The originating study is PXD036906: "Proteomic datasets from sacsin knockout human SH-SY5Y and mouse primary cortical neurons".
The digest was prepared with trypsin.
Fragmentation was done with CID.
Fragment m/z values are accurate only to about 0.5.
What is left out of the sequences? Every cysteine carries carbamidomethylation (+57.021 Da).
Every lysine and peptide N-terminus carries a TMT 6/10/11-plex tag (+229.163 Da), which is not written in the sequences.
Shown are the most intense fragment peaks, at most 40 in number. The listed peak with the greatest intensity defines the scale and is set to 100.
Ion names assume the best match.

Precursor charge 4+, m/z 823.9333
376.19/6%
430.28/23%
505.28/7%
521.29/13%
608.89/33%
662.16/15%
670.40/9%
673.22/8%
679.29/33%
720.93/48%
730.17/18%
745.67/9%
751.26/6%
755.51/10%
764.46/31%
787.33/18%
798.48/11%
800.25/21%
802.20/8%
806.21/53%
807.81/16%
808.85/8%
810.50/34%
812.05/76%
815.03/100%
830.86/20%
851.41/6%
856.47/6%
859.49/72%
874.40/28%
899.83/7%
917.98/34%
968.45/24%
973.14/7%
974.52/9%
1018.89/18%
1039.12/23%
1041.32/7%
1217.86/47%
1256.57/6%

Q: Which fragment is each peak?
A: {"y5": 859.49, "b11-H2O 2+": 720.93, "b18 2+": 1217.86, "y6 2+": 608.89, "b12-H2O 2+": 764.46, "y11 2+": 874.40, "y13 2+": 968.45, "b17 2+": 1039.12, "y5 2+": 430.28, "y10 2+": 830.86, "y9 2+": 787.33, "y14 2+": 1018.89, "b11 2+": 730.17, "b7 2+": 521.29, "b5": 798.48, "b16 2+": 974.52, "y2": 505.28, "b9": 1256.57, "y1": 376.19, "b14-H2O 2+": 851.41}

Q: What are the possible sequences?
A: IINLDNESQTTSSSNNEKPEQEK (secure, 99%)

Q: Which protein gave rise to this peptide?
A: WD repeat-containing protein 48 (Wdr48, Q8BH57), residues 604 to 626.